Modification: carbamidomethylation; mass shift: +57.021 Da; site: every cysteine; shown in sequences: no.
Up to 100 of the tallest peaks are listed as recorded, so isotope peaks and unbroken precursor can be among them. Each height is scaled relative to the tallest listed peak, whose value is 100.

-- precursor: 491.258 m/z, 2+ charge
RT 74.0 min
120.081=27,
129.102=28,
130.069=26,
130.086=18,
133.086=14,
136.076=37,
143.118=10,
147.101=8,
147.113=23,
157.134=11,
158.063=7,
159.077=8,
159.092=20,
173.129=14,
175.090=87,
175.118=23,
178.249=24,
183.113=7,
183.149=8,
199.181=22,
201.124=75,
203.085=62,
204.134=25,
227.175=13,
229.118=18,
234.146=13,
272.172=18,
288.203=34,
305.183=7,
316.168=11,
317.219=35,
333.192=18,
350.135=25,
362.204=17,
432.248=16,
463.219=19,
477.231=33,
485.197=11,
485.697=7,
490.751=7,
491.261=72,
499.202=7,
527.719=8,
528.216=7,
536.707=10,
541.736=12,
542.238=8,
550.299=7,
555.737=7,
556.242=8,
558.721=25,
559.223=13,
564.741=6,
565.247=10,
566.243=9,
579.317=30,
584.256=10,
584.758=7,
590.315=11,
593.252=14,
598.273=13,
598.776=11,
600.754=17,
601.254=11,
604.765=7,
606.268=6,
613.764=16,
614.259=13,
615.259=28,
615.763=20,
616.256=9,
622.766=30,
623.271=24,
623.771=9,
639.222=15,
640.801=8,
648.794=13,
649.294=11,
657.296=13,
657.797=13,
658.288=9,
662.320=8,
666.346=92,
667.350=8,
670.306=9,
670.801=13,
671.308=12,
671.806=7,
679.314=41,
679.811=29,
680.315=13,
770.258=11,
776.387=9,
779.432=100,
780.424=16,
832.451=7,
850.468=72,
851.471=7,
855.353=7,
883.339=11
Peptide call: MALSFDLGK
P(correct): 0.99
Mods: none
Elemental formula: C44H72N10O13S
Matched intensity: 39%
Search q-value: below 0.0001
From protein: SLH domain-containing protein (Moth_2341, Q2RG12)
Location: 311-319
Neutral mass: 980.501 Da
Fragment assignments:
imm. F: 120.081
y1-H2O: 129.102
y1-NH3: 130.086
y1: 147.113
a2: 175.090
b2: 203.085
y2: 204.134
b3: 316.168
y3: 317.219
SFD internal: 350.135
y4: 432.248
LSFD internal: 463.219
parent++: 491.261
y5: 579.317
y6: 666.346
y6 13C: 667.350
y7: 779.432
y8-H2O: 832.451
y8: 850.468
y8 13C: 851.471

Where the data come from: Sample from Moorella thermoacetica ATCC 39073. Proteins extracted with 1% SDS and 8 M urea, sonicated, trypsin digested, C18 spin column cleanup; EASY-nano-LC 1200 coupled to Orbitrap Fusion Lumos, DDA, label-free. Conditions of this sample: strain: ATCC 39073. For digestion, trypsin was used. Run on Orbitrap Fusion Lumos, fragmented with HCD.